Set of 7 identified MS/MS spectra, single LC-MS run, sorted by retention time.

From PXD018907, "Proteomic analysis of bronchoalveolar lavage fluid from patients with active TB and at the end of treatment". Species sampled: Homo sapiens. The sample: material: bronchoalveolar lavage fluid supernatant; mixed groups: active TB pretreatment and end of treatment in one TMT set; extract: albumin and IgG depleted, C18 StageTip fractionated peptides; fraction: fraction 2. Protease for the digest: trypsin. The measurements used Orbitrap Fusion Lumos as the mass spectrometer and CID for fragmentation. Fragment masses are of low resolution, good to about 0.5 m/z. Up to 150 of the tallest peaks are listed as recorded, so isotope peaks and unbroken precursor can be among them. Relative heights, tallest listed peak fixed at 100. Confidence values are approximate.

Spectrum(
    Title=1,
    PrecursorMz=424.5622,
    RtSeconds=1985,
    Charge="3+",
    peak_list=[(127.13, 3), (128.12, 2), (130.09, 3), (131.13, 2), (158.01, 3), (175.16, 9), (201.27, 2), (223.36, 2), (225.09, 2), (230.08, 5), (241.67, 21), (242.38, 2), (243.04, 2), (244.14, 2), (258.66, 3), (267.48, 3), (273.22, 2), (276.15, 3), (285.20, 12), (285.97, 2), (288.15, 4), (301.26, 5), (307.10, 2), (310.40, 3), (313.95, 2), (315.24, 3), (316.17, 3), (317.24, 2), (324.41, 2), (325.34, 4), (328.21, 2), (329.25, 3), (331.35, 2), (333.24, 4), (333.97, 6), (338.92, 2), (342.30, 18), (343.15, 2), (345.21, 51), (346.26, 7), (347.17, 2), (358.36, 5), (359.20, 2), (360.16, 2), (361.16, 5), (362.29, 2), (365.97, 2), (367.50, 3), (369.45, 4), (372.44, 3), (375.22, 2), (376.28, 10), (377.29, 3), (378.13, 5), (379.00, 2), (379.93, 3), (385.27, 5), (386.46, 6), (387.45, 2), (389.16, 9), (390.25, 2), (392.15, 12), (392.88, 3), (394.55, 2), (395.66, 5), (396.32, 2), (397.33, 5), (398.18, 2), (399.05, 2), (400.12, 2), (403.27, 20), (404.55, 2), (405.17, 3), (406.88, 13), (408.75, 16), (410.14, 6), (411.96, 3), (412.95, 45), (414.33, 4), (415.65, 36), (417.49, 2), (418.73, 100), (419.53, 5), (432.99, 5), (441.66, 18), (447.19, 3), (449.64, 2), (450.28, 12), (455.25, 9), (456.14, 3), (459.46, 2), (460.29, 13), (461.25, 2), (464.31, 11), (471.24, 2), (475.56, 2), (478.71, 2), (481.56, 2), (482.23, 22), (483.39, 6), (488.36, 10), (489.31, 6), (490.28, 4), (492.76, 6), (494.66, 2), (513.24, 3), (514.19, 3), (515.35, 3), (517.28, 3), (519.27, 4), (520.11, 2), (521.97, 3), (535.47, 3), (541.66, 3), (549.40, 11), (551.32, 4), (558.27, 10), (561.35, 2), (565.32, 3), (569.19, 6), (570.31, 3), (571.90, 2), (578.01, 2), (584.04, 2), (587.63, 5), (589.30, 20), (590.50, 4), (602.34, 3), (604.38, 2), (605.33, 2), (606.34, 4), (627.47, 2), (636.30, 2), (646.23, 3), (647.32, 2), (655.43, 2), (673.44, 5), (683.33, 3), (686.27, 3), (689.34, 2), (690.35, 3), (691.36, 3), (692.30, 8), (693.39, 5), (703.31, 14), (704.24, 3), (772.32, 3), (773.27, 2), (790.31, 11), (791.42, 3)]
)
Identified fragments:
175.16 y1
288.15 y2
345.21 y3
482.23 y4
241.67 y4++
285.20 y5++
683.33 y6
342.30 y6++
406.88 y7++
361.16 b1
460.29 b2
589.30 b3
703.31 b4
790.31 b5
464.31 b6++
549.40 b8++
455.25 b6-H2O++
418.73 precursor-H2O+++
362.29 b1 isotope
461.25 b2 isotope
483.39 y4 isotope
590.50 b3 isotope
704.24 b4 isotope
791.42 b5 isotope
Match: (+229.16)-MVENSHGLR, 99%
Modifications: a TMT 6/10/11-plex tag on the N-terminus
Share of listed intensity explained: 40%

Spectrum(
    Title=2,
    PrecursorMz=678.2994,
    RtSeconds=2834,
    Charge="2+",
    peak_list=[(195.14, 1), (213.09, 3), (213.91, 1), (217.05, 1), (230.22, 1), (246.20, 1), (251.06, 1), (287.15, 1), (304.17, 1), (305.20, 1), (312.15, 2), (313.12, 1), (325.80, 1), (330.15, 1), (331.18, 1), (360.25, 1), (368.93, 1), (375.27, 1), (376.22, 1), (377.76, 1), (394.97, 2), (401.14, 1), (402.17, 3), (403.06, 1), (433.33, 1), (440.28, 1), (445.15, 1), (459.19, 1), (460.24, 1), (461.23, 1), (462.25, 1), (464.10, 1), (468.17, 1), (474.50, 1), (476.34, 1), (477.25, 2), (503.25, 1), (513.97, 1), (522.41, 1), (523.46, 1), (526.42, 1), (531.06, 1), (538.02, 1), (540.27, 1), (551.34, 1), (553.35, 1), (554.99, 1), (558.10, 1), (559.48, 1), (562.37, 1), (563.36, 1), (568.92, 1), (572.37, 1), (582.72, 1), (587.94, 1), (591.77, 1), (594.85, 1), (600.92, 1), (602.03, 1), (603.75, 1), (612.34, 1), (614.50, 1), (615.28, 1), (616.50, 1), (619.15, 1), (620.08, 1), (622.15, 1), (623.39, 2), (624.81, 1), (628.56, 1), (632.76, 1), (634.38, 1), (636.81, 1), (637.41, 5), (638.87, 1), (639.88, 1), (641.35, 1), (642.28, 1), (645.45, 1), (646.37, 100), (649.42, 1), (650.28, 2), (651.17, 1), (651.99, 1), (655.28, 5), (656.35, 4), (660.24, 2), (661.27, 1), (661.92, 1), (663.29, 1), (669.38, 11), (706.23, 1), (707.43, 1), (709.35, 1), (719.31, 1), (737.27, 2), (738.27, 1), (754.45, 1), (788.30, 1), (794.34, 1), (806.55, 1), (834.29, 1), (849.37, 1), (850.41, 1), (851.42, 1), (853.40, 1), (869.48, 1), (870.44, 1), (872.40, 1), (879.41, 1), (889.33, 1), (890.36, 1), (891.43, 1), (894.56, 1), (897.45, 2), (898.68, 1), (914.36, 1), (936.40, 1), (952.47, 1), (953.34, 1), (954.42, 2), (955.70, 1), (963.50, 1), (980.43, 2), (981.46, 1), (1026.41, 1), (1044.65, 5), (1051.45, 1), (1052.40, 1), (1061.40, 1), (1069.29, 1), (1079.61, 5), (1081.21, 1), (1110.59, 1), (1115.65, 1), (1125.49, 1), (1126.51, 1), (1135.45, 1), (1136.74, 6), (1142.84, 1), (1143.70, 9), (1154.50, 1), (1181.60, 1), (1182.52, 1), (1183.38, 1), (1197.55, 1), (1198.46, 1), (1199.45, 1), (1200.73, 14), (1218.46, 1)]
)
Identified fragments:
213.09 y2
954.42 y8
402.17 b2
650.28 b4
737.27 b5
897.45 b6
1044.65 b7
1143.70 b8
1200.73 b9
669.38 precursor-H2O++
403.06 b2 isotope
651.17 b4 isotope
738.27 b5 isotope
Match: (+229.16)-GDTFSC(+57.02)M(+15.99)VGH, 99%
Modifications: a TMT 6/10/11-plex tag on the N-terminus, carbamidomethylation on C6 and oxidation on M7
Share of listed intensity explained: 24%
Protein: Immunoglobulin heavy constant alpha 1 (IGHA1, P01876)
Species: Homo sapiens

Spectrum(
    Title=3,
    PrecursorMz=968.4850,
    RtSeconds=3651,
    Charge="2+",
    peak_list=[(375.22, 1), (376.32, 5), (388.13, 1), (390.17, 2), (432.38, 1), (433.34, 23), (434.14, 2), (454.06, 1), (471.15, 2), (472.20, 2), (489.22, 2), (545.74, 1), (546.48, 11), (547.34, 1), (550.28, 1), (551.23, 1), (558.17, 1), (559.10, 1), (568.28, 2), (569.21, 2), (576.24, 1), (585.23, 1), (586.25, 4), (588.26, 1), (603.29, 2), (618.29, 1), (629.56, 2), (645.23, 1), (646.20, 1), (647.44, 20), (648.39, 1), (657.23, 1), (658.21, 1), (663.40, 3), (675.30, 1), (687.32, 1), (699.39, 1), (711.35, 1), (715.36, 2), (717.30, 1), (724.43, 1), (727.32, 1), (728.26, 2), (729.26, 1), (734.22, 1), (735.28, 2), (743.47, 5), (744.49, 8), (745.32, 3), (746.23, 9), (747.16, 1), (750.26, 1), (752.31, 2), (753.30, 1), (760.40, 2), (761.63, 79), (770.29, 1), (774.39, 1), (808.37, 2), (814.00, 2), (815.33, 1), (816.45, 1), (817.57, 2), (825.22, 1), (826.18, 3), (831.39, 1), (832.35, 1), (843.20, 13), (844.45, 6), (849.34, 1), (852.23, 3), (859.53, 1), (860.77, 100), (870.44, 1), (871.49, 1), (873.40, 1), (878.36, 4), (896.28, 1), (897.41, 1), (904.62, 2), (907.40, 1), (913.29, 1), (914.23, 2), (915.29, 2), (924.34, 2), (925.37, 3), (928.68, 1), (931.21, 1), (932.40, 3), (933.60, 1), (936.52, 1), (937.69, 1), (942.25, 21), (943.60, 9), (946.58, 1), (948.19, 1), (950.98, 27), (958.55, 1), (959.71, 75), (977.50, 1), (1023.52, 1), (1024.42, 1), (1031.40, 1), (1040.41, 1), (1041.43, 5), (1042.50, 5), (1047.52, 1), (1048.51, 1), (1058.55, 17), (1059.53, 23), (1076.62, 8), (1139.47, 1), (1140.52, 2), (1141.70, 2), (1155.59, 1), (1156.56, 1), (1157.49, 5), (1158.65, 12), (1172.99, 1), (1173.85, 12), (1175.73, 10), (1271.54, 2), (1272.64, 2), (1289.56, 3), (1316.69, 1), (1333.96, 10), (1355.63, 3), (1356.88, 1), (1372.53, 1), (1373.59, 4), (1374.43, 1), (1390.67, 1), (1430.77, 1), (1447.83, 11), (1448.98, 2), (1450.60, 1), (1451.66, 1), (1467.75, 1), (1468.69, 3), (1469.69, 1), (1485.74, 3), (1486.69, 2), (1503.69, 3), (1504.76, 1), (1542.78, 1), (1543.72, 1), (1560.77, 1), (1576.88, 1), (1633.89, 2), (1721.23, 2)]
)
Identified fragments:
376.32 y1
433.34 y2
546.48 y3
647.44 y4
761.63 y5
860.77 y6
1173.85 y9
1333.96 y10
1447.83 y11
1633.89 y13
904.62 y15++
878.36 b8
1076.62 b10
1175.73 b11
1289.56 b12
1503.69 b14
743.47 y5-H2O
744.49 y5-NH3
852.23 y14-H2O++
471.15 b5-H2O
472.20 b5-NH3
586.25 b6-NH3
746.23 b7-NH3
1059.53 b10-NH3
1157.49 b11-H2O
1158.65 b11-NH3
1373.59 b13-NH3
1485.74 b14-H2O
735.28 a7
1058.55 b10-H2O or y8
547.34 y3 isotope
648.39 y4 isotope
747.16 b7-NH3 isotope
1374.43 b13-NH3 isotope
1448.98 y11 isotope
1504.76 b14 isotope
Match: QSSGENC(+57.02)DVVVNTLGK(+229.16), 99%
Modifications: carbamidomethylation on C7 and a TMT 6/10/11-plex tag on K16
Share of listed intensity explained: 58%
Protein: Polymeric immunoglobulin receptor (PIGR, P01833)
Species: Homo sapiens

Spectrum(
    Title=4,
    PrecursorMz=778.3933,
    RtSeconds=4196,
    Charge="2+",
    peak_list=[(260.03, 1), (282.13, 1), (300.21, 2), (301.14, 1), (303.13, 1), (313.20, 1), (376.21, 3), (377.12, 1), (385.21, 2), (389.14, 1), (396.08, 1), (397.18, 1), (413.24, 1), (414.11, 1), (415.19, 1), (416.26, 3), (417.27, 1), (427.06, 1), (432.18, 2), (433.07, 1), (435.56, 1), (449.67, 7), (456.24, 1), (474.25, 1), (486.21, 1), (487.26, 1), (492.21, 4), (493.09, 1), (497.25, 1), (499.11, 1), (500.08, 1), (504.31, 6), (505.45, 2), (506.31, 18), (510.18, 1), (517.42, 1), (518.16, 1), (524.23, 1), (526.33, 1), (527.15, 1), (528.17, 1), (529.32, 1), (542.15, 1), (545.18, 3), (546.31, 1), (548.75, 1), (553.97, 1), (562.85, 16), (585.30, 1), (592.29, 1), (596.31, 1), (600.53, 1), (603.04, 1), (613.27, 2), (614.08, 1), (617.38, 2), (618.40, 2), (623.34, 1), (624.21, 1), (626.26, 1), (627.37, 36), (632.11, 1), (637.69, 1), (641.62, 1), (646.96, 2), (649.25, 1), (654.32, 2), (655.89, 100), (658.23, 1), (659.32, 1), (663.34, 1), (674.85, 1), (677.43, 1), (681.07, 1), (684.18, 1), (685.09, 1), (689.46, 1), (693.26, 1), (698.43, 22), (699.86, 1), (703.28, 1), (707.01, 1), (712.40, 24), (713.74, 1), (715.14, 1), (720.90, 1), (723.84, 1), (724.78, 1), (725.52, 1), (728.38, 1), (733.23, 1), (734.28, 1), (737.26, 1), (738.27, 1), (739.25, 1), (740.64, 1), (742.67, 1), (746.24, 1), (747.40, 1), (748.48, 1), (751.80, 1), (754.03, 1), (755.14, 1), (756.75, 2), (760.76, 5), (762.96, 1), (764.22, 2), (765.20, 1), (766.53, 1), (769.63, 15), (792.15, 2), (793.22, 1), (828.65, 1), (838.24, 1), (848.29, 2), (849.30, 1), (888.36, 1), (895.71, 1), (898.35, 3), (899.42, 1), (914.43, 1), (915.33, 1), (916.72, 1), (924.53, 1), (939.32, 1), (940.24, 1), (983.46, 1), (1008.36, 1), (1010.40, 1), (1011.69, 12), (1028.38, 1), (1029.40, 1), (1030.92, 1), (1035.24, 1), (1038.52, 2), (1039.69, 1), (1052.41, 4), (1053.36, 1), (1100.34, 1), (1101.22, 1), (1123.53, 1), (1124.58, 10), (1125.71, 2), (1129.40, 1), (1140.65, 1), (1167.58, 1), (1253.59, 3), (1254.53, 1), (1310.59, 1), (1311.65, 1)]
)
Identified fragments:
432.18 y4
545.18 y5
416.26 b2
898.35 b6
449.67 b6++
506.31 b7++
1124.58 b8
562.85 b8++
1253.59 b9
627.37 b9++
655.89 b10++
712.40 b11++
769.63 precursor-H2O++
417.27 b2 isotope
433.07 y4 isotope
546.31 y5 isotope
899.42 b6 isotope
1125.71 b8 isotope
1254.53 b9 isotope
Match: (+229.16)-ADTHDEILEGLN, 99%
Modifications: a TMT 6/10/11-plex tag on the N-terminus
Share of listed intensity explained: 62%
Protein: Alpha-1-antitrypsin (SERPINA1, P01009)
Species: Homo sapiens

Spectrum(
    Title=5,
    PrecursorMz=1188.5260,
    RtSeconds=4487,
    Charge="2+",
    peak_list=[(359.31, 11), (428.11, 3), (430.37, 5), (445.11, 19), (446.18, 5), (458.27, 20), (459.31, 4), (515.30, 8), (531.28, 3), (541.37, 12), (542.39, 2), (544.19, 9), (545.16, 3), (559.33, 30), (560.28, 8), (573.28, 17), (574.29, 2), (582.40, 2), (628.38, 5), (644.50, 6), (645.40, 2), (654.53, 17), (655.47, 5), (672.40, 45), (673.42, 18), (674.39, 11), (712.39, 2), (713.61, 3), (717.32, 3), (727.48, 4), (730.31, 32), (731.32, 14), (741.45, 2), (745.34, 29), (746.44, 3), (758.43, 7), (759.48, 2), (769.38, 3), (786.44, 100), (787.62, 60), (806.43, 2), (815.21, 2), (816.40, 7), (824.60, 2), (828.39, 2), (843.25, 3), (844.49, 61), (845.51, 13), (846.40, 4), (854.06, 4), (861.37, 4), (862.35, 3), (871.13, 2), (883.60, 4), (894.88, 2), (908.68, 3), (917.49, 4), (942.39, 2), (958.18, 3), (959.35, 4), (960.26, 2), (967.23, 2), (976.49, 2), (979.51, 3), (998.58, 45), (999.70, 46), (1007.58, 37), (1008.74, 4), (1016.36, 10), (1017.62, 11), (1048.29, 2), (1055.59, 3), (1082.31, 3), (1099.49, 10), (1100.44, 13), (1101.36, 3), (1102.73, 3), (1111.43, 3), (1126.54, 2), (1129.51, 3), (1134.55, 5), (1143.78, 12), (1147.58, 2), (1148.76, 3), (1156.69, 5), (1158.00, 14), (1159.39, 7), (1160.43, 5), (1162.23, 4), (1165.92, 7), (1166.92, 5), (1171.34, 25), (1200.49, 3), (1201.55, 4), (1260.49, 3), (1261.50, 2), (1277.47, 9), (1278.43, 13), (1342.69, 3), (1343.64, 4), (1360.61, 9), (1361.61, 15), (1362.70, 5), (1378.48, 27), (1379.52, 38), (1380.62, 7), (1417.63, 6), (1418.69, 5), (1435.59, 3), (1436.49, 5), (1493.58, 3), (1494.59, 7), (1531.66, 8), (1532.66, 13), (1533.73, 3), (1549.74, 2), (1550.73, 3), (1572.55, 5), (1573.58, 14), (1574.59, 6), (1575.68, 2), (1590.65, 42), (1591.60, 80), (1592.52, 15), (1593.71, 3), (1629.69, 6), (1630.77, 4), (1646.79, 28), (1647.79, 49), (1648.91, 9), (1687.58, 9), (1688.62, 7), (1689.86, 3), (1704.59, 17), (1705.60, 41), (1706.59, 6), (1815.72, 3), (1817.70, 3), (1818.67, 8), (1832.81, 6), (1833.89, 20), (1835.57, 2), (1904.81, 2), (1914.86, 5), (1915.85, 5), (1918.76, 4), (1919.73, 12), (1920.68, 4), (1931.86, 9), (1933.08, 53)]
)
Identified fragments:
445.11 y3
544.19 y4
730.31 y5
959.35 y7
1016.36 y8
1277.47 y10
1378.48 y11
1493.58 y12
1590.65 y13
1704.59 y14
1817.70 y15
1918.76 y16
359.31 b1
458.27 b2
559.33 b3
672.40 b4
786.44 b5
883.60 b6
998.58 b7
1099.49 b8
1360.61 b10
1417.63 b11
1531.66 b12
1646.79 b13
1832.81 b14
1931.86 b15
942.39 y7-NH3
1159.39 y9-NH3
1260.49 y10-NH3
1572.55 y13-H2O
1573.58 y13-NH3
1687.58 y14-NH3
541.37 b3-H2O
654.53 b4-H2O
769.38 b5-NH3
1342.69 b10-H2O
1343.64 b10-NH3
1629.69 b13-NH3
1815.72 b14-NH3
1914.86 b15-NH3
430.37 a2
531.28 a3
644.50 a4
758.43 a5
446.18 y3 isotope
459.31 b2 isotope
542.39 b3-H2O isotope
545.16 y4 isotope
560.28 b3 isotope
655.47 b4-H2O isotope
673.42 b4 isotope
731.32 y5 isotope
787.62 b5 isotope
960.26 y7 isotope
1160.43 y9-NH3 isotope
1261.50 y10-NH3 isotope
1418.69 b11 isotope
1574.59 y13-NH3 isotope
1630.77 b13-NH3 isotope
1688.62 y14-NH3 isotope
1915.85 b15-NH3 isotope
Match: (+229.16)-EVTINPDTTC(+57.02)GNDWVC(+57.02)EH, 99%
Modifications: a TMT 6/10/11-plex tag on the N-terminus, carbamidomethylation on C10 and carbamidomethylation on C16
Share of listed intensity explained: 47%

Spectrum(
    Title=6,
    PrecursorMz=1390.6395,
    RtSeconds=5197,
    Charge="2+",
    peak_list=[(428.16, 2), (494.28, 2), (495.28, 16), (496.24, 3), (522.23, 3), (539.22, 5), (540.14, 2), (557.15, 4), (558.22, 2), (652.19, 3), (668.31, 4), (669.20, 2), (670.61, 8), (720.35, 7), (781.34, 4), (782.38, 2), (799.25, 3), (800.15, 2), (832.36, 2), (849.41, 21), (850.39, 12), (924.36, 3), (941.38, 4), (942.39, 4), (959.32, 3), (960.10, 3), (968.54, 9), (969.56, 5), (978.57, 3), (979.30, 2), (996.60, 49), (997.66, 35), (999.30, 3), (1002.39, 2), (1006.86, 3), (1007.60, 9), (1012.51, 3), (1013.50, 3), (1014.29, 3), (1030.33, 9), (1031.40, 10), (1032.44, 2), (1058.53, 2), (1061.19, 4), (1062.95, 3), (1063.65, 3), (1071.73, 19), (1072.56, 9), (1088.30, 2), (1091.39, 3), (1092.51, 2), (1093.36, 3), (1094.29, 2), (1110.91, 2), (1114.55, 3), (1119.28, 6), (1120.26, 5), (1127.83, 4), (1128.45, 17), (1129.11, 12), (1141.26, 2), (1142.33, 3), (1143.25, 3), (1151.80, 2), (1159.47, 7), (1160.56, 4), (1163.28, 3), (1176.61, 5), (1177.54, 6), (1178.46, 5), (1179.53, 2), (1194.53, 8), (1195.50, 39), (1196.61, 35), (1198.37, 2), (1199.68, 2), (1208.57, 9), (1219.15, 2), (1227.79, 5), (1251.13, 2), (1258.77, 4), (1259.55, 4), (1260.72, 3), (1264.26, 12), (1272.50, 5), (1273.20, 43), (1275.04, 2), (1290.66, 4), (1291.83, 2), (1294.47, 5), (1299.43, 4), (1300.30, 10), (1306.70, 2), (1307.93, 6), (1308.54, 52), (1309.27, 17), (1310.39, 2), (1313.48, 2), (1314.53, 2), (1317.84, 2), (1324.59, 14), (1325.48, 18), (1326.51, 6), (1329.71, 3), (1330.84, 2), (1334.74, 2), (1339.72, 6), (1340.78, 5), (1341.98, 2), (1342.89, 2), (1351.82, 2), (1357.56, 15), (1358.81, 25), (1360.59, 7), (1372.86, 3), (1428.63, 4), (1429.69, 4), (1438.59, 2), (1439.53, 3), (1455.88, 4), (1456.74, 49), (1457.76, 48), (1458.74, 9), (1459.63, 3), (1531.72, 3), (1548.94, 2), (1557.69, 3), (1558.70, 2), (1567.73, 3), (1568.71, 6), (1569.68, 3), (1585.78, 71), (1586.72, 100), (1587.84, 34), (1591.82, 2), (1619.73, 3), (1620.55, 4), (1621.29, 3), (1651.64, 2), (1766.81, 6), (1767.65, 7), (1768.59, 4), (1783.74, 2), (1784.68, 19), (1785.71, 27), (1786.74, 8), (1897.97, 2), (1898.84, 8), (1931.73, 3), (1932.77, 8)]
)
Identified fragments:
1195.50 y10
1324.59 y11
1586.72 y13
1784.68 y15
495.28 b2
720.35 b4
849.41 b5
996.60 b6
1194.53 b8
1357.56 b9
1456.74 b10
1585.78 b11
1897.97 b14
1071.73 b16++
1308.54 b20++
832.36 b5-NH3
978.57 b6-H2O
1176.61 b8-H2O
1339.72 b9-H2O
1567.73 b11-H2O
968.54 a6
1329.71 a9
496.24 b2 isotope
850.39 b5 isotope
997.66 b6 isotope
1196.61 y10 isotope
1457.76 b10 isotope
1587.84 y13 isotope
Match: (+229.16)-HQPQEFPTYVEPTNDEIC(+57.02)EAF, 99%
Modifications: a TMT 6/10/11-plex tag on the N-terminus and carbamidomethylation on C18
Share of listed intensity explained: 53%

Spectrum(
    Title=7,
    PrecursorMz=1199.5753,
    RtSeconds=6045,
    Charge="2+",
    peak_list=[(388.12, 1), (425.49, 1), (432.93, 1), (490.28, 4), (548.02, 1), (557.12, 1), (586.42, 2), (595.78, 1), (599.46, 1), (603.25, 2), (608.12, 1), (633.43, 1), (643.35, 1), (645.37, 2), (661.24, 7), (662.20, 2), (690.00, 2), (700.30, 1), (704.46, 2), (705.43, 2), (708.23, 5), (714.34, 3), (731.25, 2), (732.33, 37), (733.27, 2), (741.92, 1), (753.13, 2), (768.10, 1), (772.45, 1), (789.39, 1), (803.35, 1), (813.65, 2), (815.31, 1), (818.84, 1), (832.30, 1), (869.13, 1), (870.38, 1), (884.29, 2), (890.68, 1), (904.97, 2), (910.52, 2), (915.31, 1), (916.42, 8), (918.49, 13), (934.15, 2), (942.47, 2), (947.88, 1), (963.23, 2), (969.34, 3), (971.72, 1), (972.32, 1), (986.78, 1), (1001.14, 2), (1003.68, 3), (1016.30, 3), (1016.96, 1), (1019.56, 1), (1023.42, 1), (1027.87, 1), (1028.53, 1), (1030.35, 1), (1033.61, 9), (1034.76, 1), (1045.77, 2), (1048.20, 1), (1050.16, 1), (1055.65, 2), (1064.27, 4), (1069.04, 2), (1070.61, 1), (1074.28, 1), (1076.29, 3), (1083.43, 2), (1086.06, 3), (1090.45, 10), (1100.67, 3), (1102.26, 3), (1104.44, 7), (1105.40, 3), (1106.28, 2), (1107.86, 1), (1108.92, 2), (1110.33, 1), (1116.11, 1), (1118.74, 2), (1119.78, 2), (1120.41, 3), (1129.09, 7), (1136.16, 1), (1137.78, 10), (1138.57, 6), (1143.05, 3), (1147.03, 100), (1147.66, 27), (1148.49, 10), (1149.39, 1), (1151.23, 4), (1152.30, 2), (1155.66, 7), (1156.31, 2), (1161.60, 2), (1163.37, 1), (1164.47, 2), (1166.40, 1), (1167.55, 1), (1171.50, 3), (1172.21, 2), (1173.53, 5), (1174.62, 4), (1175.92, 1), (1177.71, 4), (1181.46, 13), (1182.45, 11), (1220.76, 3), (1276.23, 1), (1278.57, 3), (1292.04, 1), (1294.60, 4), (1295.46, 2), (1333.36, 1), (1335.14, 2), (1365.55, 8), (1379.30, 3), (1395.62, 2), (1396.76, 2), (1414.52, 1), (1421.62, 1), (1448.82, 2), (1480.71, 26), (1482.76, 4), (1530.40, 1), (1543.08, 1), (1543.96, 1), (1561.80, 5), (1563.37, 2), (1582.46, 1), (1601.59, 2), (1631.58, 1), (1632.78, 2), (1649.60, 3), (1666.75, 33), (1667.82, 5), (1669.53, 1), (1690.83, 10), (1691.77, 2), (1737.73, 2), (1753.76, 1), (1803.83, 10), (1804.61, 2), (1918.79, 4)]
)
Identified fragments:
708.23 y6
918.49 y8
1033.61 y9
1120.41 y10
1294.60 y12
1395.62 y13
1482.76 y14
1666.75 y16
661.24 b4
732.33 b5
916.42 b7
1104.44 b9
1278.57 b11
1365.55 b12
1480.71 b13
1690.83 b15
1803.83 b16
1918.79 b17
714.34 b5-H2O
1173.53 b10-H2O
662.20 b4 isotope
733.27 b5 isotope
1034.76 y9 isotope
1105.40 b9 isotope
1295.46 y12 isotope
1396.76 y13 isotope
1667.82 y16 isotope
1691.77 b15 isotope
Match: (+229.16)-QDSTAPSSTSSSDPILDFNIS, 98%
Modifications: a TMT 6/10/11-plex tag on the N-terminus
Share of listed intensity explained: 35%
Protein: Na(+)/H(+) exchange regulatory cofactor NHE-RF1 (NHERF1, O14745)
Species: Homo sapiens